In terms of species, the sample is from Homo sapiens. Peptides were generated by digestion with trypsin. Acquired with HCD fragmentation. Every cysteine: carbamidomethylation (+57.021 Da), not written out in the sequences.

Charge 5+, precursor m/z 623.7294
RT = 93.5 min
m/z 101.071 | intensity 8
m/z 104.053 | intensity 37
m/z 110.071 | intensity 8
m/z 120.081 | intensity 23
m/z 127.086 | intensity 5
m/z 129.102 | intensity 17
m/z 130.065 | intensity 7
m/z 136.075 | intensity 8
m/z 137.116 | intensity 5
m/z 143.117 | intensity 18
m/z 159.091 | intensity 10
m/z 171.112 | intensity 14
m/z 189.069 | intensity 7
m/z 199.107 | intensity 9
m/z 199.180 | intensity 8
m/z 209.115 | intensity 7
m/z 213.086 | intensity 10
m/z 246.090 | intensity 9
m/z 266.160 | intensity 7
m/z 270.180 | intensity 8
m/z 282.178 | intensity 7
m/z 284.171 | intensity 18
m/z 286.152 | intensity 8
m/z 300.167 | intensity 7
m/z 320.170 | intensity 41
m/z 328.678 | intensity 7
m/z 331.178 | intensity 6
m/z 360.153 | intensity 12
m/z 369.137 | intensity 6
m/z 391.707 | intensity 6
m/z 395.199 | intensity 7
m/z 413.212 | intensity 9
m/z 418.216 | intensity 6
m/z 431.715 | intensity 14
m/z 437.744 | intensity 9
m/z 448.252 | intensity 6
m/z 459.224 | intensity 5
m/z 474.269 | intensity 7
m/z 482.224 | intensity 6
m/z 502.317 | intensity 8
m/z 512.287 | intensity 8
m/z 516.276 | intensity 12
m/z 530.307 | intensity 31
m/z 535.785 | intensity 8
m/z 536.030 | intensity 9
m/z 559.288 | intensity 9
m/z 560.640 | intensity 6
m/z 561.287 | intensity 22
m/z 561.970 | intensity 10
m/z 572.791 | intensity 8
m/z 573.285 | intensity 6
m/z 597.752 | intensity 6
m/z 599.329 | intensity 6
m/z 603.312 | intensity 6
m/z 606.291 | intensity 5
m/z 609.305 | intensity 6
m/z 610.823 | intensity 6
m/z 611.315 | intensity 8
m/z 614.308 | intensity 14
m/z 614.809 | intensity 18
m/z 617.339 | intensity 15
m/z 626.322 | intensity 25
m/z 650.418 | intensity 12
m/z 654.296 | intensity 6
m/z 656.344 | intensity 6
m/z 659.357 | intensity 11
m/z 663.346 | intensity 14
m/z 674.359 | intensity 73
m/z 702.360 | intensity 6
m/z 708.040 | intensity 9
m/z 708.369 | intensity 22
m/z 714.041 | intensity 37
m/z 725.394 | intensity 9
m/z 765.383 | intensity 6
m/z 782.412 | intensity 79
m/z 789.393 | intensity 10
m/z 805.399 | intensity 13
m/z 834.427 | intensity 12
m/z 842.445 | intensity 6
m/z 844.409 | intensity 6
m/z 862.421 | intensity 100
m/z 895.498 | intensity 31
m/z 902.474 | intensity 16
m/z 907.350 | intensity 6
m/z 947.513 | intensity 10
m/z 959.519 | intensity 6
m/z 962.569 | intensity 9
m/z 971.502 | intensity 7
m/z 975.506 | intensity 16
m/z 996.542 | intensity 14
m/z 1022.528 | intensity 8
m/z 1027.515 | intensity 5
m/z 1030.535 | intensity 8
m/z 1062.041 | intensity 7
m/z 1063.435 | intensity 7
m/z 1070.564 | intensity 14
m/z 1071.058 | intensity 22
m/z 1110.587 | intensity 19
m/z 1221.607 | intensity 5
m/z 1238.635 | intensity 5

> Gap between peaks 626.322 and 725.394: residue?
The gap equals 99.072 and corresponds to valine (V), which has a residue mass of 99.068.

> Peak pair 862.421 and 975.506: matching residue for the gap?
That is a gap of 113.085, so it matches leucine or isoleucine (L/I) (residue mass 113.084).

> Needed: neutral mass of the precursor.
The expression (m/z − 1.00728) × 5 evaluates to 3113.611 Da.

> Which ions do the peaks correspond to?
immonium Q 101.071 | immonium M 104.053 | immonium H 110.071 | immonium F 120.081 | y1-H2O 129.102 | immonium Y 136.075 | int. GL-CO 143.117 | immonium W 159.091 | int. GL 171.112 | int. GM 189.069 | int. PT 199.107 | b3^2 209.115 | int. GMG 246.090 | y2-H2O 266.160 | int. LGV 270.180 | y2 284.171 | b5-H2O^2 300.167 | b2 320.170 | b6-H2O^2 328.678 | y7^2 391.707 | y3-H2O 395.199 | y3 413.212 | b8^2 431.715 | y8^2 448.252 | int. PTFK 474.269 | b4 530.307 | b5-H2O 599.329 | int. PTFKE 603.312 | y11-H2O^2 610.823 | y11-NH3^2 611.315 | b5 617.339 | y5 626.322 | b6-H2O 656.344 | b6 674.359 | y6-NH3 708.369 | y18^3 714.041 | y6 725.394 | y7-NH3 765.383 | y7 782.412 | int. PTFKEW 789.393 | b7 805.399 | a8 834.427 | b8-H2O 844.409 | b8 862.421 | y8 895.498 | a9 947.513 | y16^2 971.502 | b9 975.506 | y9 996.542 | y18-NH3^2 1062.041 | y18^2 1070.564 | y18^2 M+1 1071.058 | y10 1110.587 | y11-NH3 1221.607 | y11 1238.635

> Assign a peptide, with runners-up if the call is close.
RYPLSGMGLPTFKEWIQNTLGVNVEHK (99%)

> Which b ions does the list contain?
b2, b3, b4, b5, b6, b7, b8 and b9.